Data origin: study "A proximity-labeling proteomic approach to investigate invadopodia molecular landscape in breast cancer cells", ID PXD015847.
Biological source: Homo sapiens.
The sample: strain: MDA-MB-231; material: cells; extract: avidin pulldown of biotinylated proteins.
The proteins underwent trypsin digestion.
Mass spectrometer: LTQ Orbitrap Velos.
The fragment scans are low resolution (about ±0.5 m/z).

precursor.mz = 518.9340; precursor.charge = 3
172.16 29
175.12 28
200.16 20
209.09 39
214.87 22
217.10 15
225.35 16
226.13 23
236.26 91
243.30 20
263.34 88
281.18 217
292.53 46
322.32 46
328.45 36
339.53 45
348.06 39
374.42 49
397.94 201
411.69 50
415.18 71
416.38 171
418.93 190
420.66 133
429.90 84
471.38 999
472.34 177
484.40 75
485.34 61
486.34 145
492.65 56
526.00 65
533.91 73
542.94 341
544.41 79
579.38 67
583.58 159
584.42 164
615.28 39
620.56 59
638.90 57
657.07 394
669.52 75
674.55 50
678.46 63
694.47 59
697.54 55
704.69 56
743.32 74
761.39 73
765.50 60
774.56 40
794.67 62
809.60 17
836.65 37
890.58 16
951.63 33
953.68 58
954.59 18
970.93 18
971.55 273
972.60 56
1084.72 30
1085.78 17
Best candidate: (+57.02)-AASQGSDSPLLPAQR [0.70]
Observed mass: 1553.780 Da
Ion assignments:
172.16 29 <a2>
175.12 28 <y1>
200.16 20 <b2>
209.09 39 <unassigned>
214.87 22 <unassigned>
217.10 15 <unassigned>
225.35 16 <unassigned>
226.13 23 <unassigned>
236.26 91 <y4^2+>
243.30 20 <unassigned>
263.34 88 <unassigned>
281.18 217 <unassigned>
292.53 46 <unassigned>
322.32 46 <unassigned>
328.45 36 <unassigned>
339.53 45 <unassigned>
348.06 39 <unassigned>
374.42 49 <y3>
397.94 201 <y7^2+>
411.69 50 <unassigned>
415.18 71 <b4>
416.38 171 <unassigned>
418.93 190 <unassigned>
420.66 133 <b9-H2O^2+>
429.90 84 <b9^2+>
471.38 999 <y4>
472.34 177 <unassigned>
484.40 75 <unassigned>
485.34 61 <unassigned>
486.34 145 <b10^2+>
492.65 56 <unassigned>
526.00 65 <unassigned>
533.91 73 <unassigned>
542.94 341 <unassigned>
544.41 79 <unassigned>
579.38 67 <unassigned>
583.58 159 <unassigned>
584.42 164 <y5>
615.28 39 <unassigned>
620.56 59 <unassigned>
638.90 57 <unassigned>
657.07 394 <unassigned>
669.52 75 <unassigned>
674.55 50 <unassigned>
678.46 63 <y13^2+>
694.47 59 <unassigned>
697.54 55 <y6>
704.69 56 <unassigned>
743.32 74 <unassigned>
761.39 73 <b8>
765.50 60 <unassigned>
774.56 40 <unassigned>
794.67 62 <y7>
809.60 17 <unassigned>
836.65 37 <unassigned>
890.58 16 <unassigned>
951.63 33 <unassigned>
953.68 58 <unassigned>
954.59 18 <unassigned>
970.93 18 <unassigned>
971.55 273 <b10>
972.60 56 <b10 M+1>
1084.72 30 <b11>
1085.78 17 <b11 M+1>